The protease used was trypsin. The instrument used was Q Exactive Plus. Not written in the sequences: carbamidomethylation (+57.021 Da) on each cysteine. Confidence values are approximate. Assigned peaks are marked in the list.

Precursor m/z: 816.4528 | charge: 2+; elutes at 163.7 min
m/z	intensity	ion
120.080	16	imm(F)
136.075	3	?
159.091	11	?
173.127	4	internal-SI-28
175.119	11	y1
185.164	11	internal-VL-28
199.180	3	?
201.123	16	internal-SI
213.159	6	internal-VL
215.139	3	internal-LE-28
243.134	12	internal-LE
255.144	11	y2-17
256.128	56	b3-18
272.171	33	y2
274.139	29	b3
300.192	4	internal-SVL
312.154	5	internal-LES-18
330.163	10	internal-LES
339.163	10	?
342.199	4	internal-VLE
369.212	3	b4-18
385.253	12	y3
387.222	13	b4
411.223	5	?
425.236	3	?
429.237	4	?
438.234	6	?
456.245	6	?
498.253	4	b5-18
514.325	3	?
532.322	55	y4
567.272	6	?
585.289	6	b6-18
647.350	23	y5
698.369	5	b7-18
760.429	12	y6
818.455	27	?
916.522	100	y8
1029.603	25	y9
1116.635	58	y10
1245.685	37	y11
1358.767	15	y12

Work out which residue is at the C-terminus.
R (arginine).

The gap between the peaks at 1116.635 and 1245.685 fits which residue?
The match is glutamate (E): gap 129.050, residue mass 129.043.

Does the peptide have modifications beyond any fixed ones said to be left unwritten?
No, none to report.

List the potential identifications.
SSVLESIVGLDFLPR
Probability correct: 99%